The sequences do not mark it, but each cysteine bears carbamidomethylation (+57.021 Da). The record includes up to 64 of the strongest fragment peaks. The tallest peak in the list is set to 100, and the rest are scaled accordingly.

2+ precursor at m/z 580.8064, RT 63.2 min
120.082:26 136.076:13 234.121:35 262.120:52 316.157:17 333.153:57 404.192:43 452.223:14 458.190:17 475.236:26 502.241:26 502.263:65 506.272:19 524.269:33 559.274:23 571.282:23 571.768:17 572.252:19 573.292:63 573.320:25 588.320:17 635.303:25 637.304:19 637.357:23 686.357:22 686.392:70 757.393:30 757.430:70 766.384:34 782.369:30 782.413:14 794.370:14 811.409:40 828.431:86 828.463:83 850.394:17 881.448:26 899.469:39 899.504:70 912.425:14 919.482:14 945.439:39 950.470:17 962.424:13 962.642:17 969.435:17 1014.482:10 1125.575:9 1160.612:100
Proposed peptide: NFAAALAPETR
Confidence: 99%
Mods: none | Share of listed intensity explained: 50% | Backbone bonds with an ion: 6 of 10 | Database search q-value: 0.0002 | From protein: Serine/threonine-protein phosphatase regulatory subunit A alpha (D915_009237, A0A4E0QXG6) | Protein positions: 309-319 | Organism: Fasciola hepatica | Residues whose order the peaks leave open: N1-F2, P8-R11
Peak labels: F immonium = 120.082, a2 = 234.121, b2 = 262.120, b3 = 333.153, b4 = 404.192, b5 = 475.236, y4 = 502.263, b6-NH3 = 571.282, y5 = 573.292, b6 = 588.320, y6 = 686.392, y7 = 757.430, y8 = 828.463, y9 = 899.504, precursor = 1160.612

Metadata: The analysed material came from Fasciola hepatica. Sample conditions: material: extracellular vesicles from excretory-secretory products; time: adult stage, 5 h culture; extract: gravity flow dialysis isolation. Digestion enzyme: trypsin.